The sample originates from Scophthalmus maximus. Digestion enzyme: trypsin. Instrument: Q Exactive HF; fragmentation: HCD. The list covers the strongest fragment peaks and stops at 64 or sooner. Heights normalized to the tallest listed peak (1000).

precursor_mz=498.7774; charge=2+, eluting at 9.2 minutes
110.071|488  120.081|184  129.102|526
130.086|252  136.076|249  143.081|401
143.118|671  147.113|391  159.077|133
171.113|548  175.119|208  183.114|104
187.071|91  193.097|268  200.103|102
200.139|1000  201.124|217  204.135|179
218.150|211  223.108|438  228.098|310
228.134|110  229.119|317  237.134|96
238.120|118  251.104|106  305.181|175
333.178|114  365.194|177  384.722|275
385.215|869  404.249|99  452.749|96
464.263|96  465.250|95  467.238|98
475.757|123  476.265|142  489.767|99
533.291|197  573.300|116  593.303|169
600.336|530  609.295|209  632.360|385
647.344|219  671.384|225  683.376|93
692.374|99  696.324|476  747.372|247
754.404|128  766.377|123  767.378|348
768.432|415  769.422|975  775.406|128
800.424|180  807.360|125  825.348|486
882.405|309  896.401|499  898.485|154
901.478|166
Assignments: {"Imm-H": 110.071, "y1-H2O+": 129.102, "y1-NH3+": 130.086, "y1+": 147.113, "a2+": 200.139, "y2+": 204.135, "b2+": 228.134, "y3+": 305.181, "b3+": 365.194, "y7++": 385.215, "y4+": 404.249, "b4+": 464.263, "parent-H2O++": 489.767, "y5+": 533.291, "b5+": 593.303, "y6+": 632.360, "b6+": 692.374, "y7+": 769.422, "b7-H2O+": 775.406}
Top hit: [Carbamidomethyl]-GIHVEVTGK
ID confidence: 0.60
Competing matches: other, probability 0.40
Measured neutral mass: 995.540 Da